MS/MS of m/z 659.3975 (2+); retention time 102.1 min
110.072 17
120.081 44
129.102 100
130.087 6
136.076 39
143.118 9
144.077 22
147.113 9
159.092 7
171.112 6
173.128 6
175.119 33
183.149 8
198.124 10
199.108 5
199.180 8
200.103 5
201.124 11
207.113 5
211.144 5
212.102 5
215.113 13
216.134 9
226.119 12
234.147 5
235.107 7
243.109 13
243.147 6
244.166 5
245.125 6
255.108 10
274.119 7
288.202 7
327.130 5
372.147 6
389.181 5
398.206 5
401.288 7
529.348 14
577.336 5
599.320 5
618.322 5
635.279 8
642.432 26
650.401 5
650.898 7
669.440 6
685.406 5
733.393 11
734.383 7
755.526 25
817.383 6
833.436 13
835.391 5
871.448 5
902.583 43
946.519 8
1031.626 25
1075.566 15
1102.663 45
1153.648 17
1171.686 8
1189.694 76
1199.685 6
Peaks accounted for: 120.081 imm F, 175.119 y1, 198.124 b2-H2O, 199.108 b2-NH3, 216.134 b2, 288.202 y2, 398.206 b4-H2O, 401.288 y3, 529.348 y4, 642.432 y5, 902.583 y7, 1031.626 y8, 1102.663 y9, 1171.686 y10-H2O, 1189.694 y10
Putative IDs:
- KSAEFLLQLLR, probability 99%
Formula: C61H104N16O16
Calculated monoisotopic mass: 1316.7816 Da

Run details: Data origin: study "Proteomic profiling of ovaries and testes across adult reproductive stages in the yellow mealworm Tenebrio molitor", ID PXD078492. The sample is from Tenebrio molitor. The sample was digested using trypsin. Peptides were fragmented with HCD and the spectra were recorded on Q Exactive HF.